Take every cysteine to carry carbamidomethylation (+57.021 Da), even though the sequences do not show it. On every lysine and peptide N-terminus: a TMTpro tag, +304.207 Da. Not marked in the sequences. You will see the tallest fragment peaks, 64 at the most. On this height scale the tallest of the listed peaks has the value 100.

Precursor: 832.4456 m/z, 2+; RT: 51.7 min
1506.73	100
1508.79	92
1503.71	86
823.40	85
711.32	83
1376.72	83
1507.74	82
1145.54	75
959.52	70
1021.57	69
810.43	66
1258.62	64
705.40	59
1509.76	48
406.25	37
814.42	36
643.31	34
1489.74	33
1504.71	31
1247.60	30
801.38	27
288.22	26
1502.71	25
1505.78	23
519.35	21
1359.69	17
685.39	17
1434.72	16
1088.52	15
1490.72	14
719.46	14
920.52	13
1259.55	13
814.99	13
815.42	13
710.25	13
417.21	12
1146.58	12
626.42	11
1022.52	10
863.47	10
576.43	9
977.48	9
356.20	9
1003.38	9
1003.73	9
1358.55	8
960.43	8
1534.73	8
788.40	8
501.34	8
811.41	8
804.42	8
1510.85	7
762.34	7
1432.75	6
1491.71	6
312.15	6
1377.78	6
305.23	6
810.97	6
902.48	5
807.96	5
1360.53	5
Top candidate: TIGEGTGTPEEIR
Estimated confidence: 99%
Modifications: only the fixed ones
Chemical formula: C64[13C]7H119N17[15N]2O26
Calculated mass: 1662.8749 Da
Bonds covered: 11 of 12
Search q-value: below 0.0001
From protein: RelA/SpoT domain protein (KY5_6240, A0A291QI73)
Residues whose order the peaks leave open: P9-E10
Peak labels:
288.22 y2
406.25 b1
417.21 y3
501.34 b2-H2O
519.35 b2
576.43 b3
643.31 y5
705.40 b4
762.34 b5
801.38 y7
823.40 prec-H2O++
863.47 b6
920.52 b7
959.52 y9
960.43 y9 isotope
1021.57 b8
1022.52 b8 isotope
1088.52 y10
1145.54 y11
1146.58 y11 isotope
1247.60 b10
1258.62 y12
1259.55 y12 isotope
1376.72 b11
1377.78 b11 isotope
1489.74 b12
1490.72 b12 isotope

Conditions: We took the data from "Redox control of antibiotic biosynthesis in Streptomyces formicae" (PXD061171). The biological source of the sample is Streptomyces formicae. Sample conditions: material: whole-cell biomass; medium: SFM agar; time: 5 days growth. The proteins underwent trypsin digestion. Which instrument and fragmentation? Orbitrap Eclipse and CID. Expect fragment mass errors of up to 0.5 m/z.